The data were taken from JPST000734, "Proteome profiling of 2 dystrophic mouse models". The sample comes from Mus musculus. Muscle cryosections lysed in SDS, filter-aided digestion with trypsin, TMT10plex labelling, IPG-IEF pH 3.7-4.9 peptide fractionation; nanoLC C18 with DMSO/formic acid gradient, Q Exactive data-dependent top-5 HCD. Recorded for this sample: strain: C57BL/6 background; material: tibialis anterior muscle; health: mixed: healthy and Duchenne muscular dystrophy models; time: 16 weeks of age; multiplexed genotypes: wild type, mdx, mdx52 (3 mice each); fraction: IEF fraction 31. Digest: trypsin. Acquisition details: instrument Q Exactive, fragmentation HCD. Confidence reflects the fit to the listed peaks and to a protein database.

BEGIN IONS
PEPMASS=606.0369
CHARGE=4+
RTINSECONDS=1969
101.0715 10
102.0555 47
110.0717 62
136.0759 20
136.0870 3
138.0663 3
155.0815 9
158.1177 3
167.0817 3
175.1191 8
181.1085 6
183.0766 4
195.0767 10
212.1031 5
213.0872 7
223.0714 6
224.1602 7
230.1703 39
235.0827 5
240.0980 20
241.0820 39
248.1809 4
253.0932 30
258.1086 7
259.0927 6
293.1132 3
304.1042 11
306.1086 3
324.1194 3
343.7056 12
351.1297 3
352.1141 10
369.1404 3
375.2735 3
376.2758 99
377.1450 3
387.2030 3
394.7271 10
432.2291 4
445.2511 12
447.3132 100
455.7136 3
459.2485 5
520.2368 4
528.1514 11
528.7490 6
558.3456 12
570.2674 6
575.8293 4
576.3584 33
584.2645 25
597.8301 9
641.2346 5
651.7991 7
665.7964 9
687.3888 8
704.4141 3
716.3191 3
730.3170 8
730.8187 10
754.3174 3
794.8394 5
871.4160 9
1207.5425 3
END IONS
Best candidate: HDC[Carbamidomethyl]DLLREQYEEEQEAK[TMT6plex] (0.99)
Modified residues: carbamidomethylation on C3 and a TMT 6/10/11-plex tag on K17 | Chemical formula: C98[13C]4H158N27[15N]O38S | Share of listed intensity explained: 77% | Bonds covered: 14 of 16 | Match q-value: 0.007 | Observed mass: 2420.118 Da
Fragment assignments: 447.31 y2 | 376.28 y1 | 110.07 immonium H | 102.06 immonium E | 241.08 int EE-H2O | 230.17 cleaved tag | 576.36 y3 | 253.09 b2 | 584.26 b9(2+) | 240.10 int EQ-H2O | 136.08 immonium Y | 343.71 y4-H2O(2+) | 558.35 y3-H2O | 528.15 b4 | 101.07 immonium Q | 730.82 b11(2+) iso1 | 665.80 b10(2+) | 730.32 b11(2+) | 687.39 y4-NH3 | 258.11 int EQ | 224.16 y2(2+) | 259.09 int EE | 235.08 b2-H2O | 794.84 b12(2+) | 641.23 b5 | 520.24 b8(2+) | 455.71 b7(2+) | 293.11 int YE | 754.32 b6 | 704.41 y4